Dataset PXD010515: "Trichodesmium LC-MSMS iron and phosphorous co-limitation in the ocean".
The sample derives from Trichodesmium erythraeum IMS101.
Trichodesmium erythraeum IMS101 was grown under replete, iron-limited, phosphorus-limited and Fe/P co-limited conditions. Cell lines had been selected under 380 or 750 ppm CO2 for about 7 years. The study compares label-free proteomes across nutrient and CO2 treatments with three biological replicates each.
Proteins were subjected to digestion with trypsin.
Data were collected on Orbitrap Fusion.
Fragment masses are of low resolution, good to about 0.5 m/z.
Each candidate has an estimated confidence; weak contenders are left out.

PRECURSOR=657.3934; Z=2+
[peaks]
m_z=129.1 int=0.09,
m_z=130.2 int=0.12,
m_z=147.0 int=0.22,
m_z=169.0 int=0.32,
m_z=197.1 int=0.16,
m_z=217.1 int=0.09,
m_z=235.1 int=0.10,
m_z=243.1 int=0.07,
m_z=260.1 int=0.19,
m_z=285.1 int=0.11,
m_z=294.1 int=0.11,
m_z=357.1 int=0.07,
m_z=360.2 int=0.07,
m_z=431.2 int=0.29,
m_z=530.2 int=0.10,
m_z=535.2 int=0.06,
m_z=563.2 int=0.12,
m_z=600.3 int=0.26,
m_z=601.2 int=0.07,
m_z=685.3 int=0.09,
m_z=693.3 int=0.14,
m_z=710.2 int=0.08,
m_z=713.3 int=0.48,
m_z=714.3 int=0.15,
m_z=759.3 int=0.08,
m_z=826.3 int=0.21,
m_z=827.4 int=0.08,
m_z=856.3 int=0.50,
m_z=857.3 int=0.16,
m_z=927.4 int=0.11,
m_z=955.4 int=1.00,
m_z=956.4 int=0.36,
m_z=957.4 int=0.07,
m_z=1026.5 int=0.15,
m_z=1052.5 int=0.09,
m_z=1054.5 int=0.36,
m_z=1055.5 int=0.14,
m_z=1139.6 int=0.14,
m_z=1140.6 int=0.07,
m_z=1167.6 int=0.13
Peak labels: 147.0 [y1], 260.1 [y2], 530.2 [y9 2+], 600.3 [b5], 713.3 [b6], 826.3 [b7], 955.4 [b8], 1054.5 [b9], 1167.6 [b10], 243.1 [y2-NH3], 357.1 [a3], 685.3 [a6], 927.4 [a8], 1026.5 [a9], 129.1 [a1 or y1-H2O], 1139.6 [y10-H2O or a10], 827.4 [b7 isotope], 956.4 [b8 isotope], 1055.5 [b9 isotope]
Leading candidate: RVETNILEVLK (near certain)
Modified residues: none; Formula: C58H104N16O18; Error: +0.6 ppm; Species: Trichodesmium erythraeum; Residues whose order the peaks leave open: R1-V2, E3-N5